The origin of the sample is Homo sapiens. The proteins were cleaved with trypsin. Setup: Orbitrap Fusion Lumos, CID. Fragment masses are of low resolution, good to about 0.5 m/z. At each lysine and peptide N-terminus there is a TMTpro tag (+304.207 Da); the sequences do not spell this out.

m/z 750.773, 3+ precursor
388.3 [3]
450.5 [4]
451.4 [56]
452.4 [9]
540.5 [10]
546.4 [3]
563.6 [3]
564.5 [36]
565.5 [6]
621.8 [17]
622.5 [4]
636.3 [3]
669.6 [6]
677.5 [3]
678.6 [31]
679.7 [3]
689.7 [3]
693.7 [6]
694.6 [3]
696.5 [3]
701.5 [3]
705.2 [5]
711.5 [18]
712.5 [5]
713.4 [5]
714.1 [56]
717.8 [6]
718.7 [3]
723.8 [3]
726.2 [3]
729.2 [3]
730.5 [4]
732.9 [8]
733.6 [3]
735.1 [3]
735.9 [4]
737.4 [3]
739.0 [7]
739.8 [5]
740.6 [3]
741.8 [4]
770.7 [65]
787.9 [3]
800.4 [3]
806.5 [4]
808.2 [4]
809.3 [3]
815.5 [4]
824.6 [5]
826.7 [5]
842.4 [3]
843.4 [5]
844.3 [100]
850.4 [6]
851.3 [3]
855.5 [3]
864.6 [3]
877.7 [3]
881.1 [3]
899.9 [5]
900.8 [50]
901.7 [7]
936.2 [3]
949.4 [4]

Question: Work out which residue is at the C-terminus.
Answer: Lysine (K).

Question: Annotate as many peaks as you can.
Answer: 451.4 [y1 +K]; 564.5 [y2 +L]; 711.5 [y3 +F]; 824.6 [y4 +L]; 696.5 [b3 +DFE]; 540.5 [b7++]; 678.6 [b9++ +YL]; 714.1 [b10++ +A]; 770.7 [b11++ +L]; 844.3 [b12++ +F]; 900.8 [b13++ +L]; 621.8 [b8++ or y8++]; 452.4 [y1 13C]; 565.5 [y2 13C]; 712.5 [y3 13C]

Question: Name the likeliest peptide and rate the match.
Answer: DFELAQAYLALFLK
Probability correct: 99%

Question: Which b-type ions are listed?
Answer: b3, b7, b9, b10, b11, b12 and b13.

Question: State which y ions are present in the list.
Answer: y1, y2, y3 and y4.

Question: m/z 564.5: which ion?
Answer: The identity of the m/z 564.5 peak is y2: the last 2 residues (LK), charge 1+.